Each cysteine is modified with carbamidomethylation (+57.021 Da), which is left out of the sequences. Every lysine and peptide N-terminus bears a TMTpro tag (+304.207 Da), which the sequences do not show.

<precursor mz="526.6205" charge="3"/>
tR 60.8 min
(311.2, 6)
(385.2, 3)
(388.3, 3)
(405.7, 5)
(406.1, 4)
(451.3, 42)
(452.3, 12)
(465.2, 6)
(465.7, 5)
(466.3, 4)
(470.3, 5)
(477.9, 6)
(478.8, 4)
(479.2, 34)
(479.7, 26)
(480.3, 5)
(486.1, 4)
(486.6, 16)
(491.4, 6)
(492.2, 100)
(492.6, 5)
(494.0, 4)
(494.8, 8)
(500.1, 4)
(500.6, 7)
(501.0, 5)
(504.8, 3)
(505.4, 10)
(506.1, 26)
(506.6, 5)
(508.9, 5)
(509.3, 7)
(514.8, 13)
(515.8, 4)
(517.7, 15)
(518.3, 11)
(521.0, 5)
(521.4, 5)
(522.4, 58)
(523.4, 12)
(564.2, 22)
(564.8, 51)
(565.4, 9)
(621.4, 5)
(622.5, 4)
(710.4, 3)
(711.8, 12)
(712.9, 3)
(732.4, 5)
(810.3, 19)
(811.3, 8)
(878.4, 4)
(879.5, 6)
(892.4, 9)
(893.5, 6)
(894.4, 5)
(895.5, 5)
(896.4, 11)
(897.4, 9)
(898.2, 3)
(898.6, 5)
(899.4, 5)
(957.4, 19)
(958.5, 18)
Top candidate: CETDFVAK - 99%
PTMs: only the fixed ones; Formula: C57[13C]14H114N12[15N]4O21S; Calculated monoisotopic mass: 1576.8416 Da; Mass error: -1.2 ppm; Intensity explained: 37%; Bonds covered: 5 of 7; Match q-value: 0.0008; From protein: Elongation factor Ts (tsf, A0A291QGI1); Residues: 80-87; Order not shown by the fragments: E2-D4
Ion assignments: 451.3 is y1 | 522.4 is y2 | 621.4 is y3 | 465.2 is b1 | 810.3 is b4 | 957.4 is b5 | 479.2 is b5^2+ | 564.8 is b7^2+ | 505.4 is y2-NH3 | 452.3 is y1 iso1 | 523.4 is y2 iso1 | 811.3 is b4 iso1

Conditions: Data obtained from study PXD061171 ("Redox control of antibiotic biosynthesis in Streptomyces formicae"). The sample comes from Streptomyces formicae. Conditions of this sample: material: whole-cell biomass; medium: SFM agar; time: 5 days growth. Protein digestion was performed with trypsin. MS2 spectra: CID, acquired on Orbitrap Eclipse. MS2 resolution: low (0.5 m/z tolerance).